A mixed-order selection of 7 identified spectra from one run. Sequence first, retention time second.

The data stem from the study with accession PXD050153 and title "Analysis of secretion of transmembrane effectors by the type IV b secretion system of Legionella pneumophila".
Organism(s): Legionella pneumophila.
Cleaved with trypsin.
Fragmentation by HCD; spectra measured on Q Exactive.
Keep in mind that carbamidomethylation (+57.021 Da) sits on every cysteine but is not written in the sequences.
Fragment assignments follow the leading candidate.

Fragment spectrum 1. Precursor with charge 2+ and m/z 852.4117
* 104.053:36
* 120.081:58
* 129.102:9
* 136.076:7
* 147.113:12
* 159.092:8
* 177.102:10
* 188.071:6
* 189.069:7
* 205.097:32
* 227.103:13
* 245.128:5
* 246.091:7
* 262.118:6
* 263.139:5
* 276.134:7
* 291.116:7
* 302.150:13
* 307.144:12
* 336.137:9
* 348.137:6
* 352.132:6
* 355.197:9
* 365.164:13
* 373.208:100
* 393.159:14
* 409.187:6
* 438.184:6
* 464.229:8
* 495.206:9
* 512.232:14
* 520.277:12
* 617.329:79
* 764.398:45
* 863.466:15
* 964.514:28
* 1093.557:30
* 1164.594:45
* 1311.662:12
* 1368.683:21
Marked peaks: y1 (147.113); y3 (373.208); y4 (520.277); y5 (617.329); y6 (764.398); y7 (863.466); y8 (964.514); y9 (1093.557); y10 (1164.594); y11 (1311.662); y12 (1368.683); b2 (205.097); b3 (336.137); b4 (393.159); y1-H2O (129.102); y3-H2O (355.197); a2 (177.102); a4 (365.164); internal GM (189.069); internal PE (227.103); internal FP (245.128); internal GMG (246.091); internal GFA (276.134); M immonium (104.053); F immonium (120.081)
First choice: FGMGFAQ[+0.9840]TVFPFPEK
Conf.: 0.99
Elution time: 49.9 minutes

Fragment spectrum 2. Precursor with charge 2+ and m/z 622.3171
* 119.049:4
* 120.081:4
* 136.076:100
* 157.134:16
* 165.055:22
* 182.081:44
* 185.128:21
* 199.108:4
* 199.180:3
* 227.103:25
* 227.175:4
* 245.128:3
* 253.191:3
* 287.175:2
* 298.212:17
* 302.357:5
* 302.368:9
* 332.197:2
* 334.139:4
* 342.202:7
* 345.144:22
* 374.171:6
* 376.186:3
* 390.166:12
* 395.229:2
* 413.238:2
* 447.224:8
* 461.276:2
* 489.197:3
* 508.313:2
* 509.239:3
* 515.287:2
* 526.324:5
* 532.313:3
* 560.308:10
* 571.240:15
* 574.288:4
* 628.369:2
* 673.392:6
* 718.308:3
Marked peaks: y1 (182.081); y2 (345.144); y4 (571.240); y5 (718.308); b2 (185.128); b3 (298.212); b5 (526.324); b6 (673.392); b5-H2O (508.313); a2 (157.134); internal PE-CO (199.108); internal LI-CO (199.180); internal PE (227.103); internal LI (227.175); internal FP (245.128); internal ILD (342.202); internal FPE (374.171); internal LDF (376.186); internal PEY (390.166); internal DFPE (489.197); F immonium (120.081); Y immonium (136.076)
First choice: ALILDFPEYY
Conf.: 0.98
Elution time: 50.4 minutes

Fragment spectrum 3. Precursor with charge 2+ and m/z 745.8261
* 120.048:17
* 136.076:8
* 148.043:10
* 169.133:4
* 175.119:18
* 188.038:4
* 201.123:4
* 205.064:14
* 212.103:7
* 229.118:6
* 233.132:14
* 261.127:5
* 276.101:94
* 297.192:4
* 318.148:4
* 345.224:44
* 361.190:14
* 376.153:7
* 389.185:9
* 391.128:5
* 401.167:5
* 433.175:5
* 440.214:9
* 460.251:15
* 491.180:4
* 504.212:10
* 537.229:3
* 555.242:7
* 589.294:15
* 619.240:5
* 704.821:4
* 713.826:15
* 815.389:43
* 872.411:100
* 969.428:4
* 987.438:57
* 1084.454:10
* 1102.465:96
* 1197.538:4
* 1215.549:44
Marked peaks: y1 (175.119); y3 (345.224); y4 (460.251); y5 (589.294); y7 (815.389); y8 (872.411); y9 (987.438); y10 (1102.465); y11 (1215.549); b3 (276.101); b4 (389.185); b5 (504.212); b6 (619.240); y9-H2O (969.428); y10-H2O (1084.454); y11-H2O (1197.538); b3-CH4SO (212.103); b5-CH4SO (440.214); b6-CH4SO (555.242); a4 (361.190); parent-CH4SO++ (713.826); internal ID-CO (201.123); internal GM[+15.9949] (205.064); internal ID (229.118); internal M[+15.9949]I-CO (233.132); internal M[+15.9949]I (261.127); internal GM[+15.9949]I (318.148); internal M[+15.9949]ID (376.153); internal IDDG (401.167); internal GM[+15.9949]ID (433.175); internal M[+15.9949]IDD (491.180)
First choice: AGM[+15.9949]IDDGPEEDGLR
Conf.: 0.99
Elution time: 17.6 minutes

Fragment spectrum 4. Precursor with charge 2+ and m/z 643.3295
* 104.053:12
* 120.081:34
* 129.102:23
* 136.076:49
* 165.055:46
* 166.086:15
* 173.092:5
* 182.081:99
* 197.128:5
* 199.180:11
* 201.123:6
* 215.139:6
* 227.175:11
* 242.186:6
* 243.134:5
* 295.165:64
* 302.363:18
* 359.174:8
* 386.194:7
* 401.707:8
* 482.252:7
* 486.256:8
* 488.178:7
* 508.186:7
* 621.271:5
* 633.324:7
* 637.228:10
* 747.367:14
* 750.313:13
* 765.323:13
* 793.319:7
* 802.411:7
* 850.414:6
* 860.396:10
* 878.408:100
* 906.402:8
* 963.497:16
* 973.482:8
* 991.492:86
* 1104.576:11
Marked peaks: y1 (182.081); y2 (295.165); b2 (242.186); b4 (486.256); b5 (633.324); b7 (747.367); b8 (878.408); b9 (991.492); b10 (1104.576); b8-H2O (860.396); b9-H2O (973.482); a8 (850.414); a9 (963.497); internal IL-CO (199.180); internal IL (227.175); internal GGMI (359.174); M immonium (104.053); F immonium (120.081); Y immonium (136.076)
First choice: IKEDFGGMILY
Conf.: 0.99
Elution time: 40.4 minutes

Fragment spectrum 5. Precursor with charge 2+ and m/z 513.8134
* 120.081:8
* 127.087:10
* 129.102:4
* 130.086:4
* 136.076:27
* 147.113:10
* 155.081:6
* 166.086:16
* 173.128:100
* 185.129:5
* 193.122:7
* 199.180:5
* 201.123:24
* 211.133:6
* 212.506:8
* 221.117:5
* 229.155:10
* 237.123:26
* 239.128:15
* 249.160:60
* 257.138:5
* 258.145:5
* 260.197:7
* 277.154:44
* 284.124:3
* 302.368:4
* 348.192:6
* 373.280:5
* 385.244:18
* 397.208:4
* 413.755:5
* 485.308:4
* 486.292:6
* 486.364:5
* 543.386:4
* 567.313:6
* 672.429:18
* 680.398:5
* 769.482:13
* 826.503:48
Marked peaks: y1 (147.113); y2 (260.197); y3 (373.280); y4 (486.364); y6 (672.429); y7 (769.482); y7++ (385.244); y8 (826.503); y8++ (413.755); b2 (201.123); b3 (258.145); y1-H2O (129.102); y1-NH3 (130.086); a2 (173.128); internal GP-CO (127.087); internal GP (155.081); internal PGE (284.124); internal PGEL (397.208)
First choice: SLGPGELLLK
Conf.: 0.99
Elution time: 33.7 minutes

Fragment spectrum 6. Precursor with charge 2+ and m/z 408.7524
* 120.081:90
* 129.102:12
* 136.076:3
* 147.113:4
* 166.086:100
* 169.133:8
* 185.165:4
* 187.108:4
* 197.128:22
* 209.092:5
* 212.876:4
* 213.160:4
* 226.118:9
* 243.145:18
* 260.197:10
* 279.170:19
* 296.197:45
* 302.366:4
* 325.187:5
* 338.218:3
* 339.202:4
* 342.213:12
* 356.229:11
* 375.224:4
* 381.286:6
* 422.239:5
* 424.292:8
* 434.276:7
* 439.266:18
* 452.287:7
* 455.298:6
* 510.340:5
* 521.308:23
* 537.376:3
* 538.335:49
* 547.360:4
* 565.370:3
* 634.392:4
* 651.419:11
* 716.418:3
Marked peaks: y1 (166.086); y2 (279.170); b2 (243.145); b4 (439.266); b5 (538.335); b6 (651.419); b2-NH3 (226.118); b4-NH3 (422.239); b5-NH3 (521.308); b6-NH3 (634.392); a5 (510.340); internal PV-CO (169.133); internal VL-CO (185.165); internal PV (197.128); internal VL (213.160); internal PVV (296.197); internal KPVV (424.292); F immonium (120.081)
First choice: NKPVVLF
Conf.: 0.95
Elution time: 29.3 minutes

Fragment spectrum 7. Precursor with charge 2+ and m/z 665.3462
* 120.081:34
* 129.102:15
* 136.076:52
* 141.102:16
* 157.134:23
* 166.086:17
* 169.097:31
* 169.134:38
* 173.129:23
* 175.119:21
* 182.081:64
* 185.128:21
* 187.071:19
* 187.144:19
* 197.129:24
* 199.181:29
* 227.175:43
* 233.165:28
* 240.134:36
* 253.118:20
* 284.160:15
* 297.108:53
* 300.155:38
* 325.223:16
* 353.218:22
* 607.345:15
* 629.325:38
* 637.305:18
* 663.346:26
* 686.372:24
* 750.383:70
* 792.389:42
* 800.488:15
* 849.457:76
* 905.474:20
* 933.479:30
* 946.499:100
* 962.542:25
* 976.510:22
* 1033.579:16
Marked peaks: y1 (182.081); y2 (297.108); b7 (637.305); b8 (750.383); b9 (849.457); b10 (962.542); b11 (1033.579); internal LAD (300.155); Y immonium (136.076)
First choice: LGNSHAGIVLADY
Conf.: 0.99
Elution time: 30.1 minutes